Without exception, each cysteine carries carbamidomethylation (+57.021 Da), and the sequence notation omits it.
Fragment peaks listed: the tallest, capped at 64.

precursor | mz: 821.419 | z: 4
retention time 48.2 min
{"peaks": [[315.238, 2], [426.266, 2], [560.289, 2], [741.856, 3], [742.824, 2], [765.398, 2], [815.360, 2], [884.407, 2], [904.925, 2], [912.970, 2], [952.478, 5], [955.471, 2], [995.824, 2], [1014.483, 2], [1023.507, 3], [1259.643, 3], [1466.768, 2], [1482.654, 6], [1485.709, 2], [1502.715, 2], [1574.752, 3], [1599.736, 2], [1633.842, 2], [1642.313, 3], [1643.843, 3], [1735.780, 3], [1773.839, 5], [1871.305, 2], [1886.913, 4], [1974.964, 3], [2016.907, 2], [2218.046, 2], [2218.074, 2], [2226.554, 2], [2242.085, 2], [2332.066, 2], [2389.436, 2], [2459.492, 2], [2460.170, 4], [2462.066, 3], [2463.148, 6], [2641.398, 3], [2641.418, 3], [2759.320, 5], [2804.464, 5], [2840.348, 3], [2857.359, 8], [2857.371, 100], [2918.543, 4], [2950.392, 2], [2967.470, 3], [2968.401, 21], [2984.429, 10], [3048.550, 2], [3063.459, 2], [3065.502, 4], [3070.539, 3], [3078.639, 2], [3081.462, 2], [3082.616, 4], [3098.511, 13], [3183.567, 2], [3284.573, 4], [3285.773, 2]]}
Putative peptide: AIIQPGGSVKDQDSIEAANEHGIPMMFTGIR
P(correct): 0.90
Mods: none
Monoisotopic mass: 3281.6173 Da
Share of listed intensity explained: 25%
Backbone bonds with an ion: 11 of 30
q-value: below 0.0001
Source protein: Bifunctional purine biosynthesis protein PurH (purH, A0A3M7LAK7)
Species: Chryseobacterium nematophagum
Interpreted peaks: [(426.266, "b_4"), (952.478, "y_8"), (995.824, "y_28+++"), (1259.643, "y_11"), (1485.709, "y_13-NH3"), (1502.715, "y_13"), (1773.839, "y_16"), (1886.913, "y_17"), (2218.074, "b_22"), (2332.066, "y_21"), (2460.170, "y_22"), (2840.348, "y_27-NH3"), (2857.359, "y_27"), (2968.401, "y_28-NH3"), (3081.462, "y_29-NH3"), (3098.511, "y_29")]

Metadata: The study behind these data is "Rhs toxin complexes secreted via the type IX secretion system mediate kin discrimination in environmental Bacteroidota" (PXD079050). Sample source (organism): Chryseobacterium nematophagum. Sample details: material: culture supernatant (secreted proteins); time: overnight culture; extract: TCA precipitation. Digest: trypsin. MS/MS acquired on timsTOF HT.